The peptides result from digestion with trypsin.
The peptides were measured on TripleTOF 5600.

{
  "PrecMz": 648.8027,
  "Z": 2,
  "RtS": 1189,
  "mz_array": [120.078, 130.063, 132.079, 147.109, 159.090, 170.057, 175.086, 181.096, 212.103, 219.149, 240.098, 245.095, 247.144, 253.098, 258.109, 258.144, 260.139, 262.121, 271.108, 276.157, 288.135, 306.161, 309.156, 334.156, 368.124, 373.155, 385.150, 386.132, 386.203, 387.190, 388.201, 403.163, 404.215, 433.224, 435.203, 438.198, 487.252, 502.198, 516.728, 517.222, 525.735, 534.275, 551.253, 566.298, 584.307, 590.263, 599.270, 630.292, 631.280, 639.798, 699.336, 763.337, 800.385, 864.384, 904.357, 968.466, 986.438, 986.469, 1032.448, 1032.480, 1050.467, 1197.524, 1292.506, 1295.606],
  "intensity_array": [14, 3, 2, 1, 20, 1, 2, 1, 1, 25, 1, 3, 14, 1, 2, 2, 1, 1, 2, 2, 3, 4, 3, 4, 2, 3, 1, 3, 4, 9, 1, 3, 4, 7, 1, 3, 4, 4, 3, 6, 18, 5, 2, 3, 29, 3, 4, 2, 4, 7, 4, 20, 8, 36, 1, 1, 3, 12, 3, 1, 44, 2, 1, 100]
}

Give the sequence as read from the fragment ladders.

The precursor ion (m/z 648.8027, charge 2+) has a neutral mass of 1295.591 Da.

y ions, from the C-terminus, starting at water plus a proton (19.018):
y2 276.157: +257.139 = perhaps E + K, or R + T (order unknown)
y3 404.215: +128.058 = Q
y4 551.253: +147.038 = M(+15.99)
y6 763.337: +212.084 = perhaps D + P (order unknown)
y7 864.384: +101.047 = T
y8 1050.467: +186.083 = W
y9 1197.524: +147.057 = F
Last y -> MH+ (whole peptide): 99.07 = V

b series | from N-terminus | start H+ (1.007):
b2 247.144: +246.137 = perhaps F + V (order unknown)
b3 433.224: +186.080 = W
b4 534.275: +101.051 = T

What the steps support is VFWT<gap 212.084>M(ox)Q<gap 257.139>; they leave the rest open.

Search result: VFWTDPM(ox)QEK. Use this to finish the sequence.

DP weighs 212.080, for the gap of 212.084.
EK weighs 257.138, for the gap of 257.139.
The peptide's calculated mass is 1295.586 Da.

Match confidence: 99%
Peak annotations: 1050.467: y_8, 864.384: y_7, 584.307: y_5-CH4SO, 219.149: a_2, 763.337: y_6, 159.090: imm W, 525.735: y_8^2, 120.078: imm F, 247.144: b_2, 986.469: y_8-CH4SO, 387.190: y_3-NH3, 800.385: y_7-CH4SO, 639.798: parent-H2O^2, 433.224: b_3, 517.222: y_8-NH3^2, 534.275: b_4, 334.156: internal FW, 599.270: y_9^2, 386.203: y_3-H2O, 306.161: internal FW-CO, 502.198: internal PM(ox)QE, 699.336: y_6-CH4SO, 631.280: b_5-H2O, 404.215: y_3, 487.252: y_4-CH4SO, 245.095: internal PM(ox), 403.163: internal WTD, 373.155: internal PM(ox)Q, 288.135: internal WT, 1032.448: y_8-H2O, 516.728: y_8-H2O^2, 590.263: y_9-H2O^2, 551.253: y_4, 1197.524: y_9, 630.292: y_5-H2O, 276.157: y_2, 258.144: y_2-H2O, 258.109: internal QE, 260.139: internal WT-CO, 385.150: internal WTD-H2O, 240.098: internal QE-H2O, 435.203: internal FWT